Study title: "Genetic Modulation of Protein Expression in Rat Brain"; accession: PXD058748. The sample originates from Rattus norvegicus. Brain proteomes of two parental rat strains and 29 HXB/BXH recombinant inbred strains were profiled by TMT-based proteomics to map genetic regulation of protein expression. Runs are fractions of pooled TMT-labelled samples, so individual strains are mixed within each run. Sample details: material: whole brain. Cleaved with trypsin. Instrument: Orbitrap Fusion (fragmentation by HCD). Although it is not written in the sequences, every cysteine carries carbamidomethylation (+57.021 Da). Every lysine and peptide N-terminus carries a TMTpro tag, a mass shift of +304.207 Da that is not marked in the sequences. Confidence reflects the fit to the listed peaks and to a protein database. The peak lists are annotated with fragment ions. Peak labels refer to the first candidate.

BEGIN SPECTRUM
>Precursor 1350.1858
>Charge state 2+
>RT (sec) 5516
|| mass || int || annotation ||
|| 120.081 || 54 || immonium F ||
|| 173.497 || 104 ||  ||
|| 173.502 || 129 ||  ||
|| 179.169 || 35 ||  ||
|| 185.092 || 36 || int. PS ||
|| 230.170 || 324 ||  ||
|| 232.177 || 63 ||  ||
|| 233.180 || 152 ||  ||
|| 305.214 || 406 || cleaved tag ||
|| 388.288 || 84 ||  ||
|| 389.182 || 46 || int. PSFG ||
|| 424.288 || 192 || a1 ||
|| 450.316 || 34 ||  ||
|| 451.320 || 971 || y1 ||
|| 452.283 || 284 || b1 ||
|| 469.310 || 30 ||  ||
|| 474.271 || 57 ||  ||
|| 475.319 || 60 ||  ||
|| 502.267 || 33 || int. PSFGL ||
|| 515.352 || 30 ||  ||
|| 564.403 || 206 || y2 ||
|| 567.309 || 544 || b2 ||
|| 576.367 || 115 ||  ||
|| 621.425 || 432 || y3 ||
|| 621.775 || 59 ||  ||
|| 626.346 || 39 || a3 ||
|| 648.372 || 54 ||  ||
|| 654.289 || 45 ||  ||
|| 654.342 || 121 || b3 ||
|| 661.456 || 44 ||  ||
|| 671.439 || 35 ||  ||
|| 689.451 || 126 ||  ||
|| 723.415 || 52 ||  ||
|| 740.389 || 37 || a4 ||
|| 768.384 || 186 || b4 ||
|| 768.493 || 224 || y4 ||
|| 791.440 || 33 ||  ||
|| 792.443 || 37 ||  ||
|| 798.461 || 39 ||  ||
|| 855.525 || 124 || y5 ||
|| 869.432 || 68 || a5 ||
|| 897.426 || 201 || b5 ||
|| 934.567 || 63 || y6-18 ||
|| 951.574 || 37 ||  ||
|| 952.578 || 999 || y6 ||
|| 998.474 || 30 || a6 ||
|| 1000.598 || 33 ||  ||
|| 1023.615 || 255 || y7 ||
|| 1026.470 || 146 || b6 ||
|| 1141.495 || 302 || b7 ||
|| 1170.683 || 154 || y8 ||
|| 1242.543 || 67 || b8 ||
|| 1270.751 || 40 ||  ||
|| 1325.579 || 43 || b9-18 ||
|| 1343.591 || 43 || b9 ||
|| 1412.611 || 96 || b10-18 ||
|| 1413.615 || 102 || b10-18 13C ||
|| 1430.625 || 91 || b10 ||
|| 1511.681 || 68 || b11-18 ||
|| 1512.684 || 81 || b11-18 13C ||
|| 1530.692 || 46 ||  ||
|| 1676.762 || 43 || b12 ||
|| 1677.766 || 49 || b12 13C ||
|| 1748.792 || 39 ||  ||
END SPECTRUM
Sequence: FDSNEEDTTSVFAPSFGLK 0.99
Formula: C109[13C]14H185N23[15N]4O40
Theoretical neutral mass: 2698.3623 Da
Bonds covered: 18 of 18
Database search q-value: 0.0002
From protein: DNA topoisomerase 2 (Top2b, A0A8I5Y7L4)
Location: 1451-1469
Organism: Rattus norvegicus
Neutral mass: 2698.357 Da
Order not shown by the fragments: none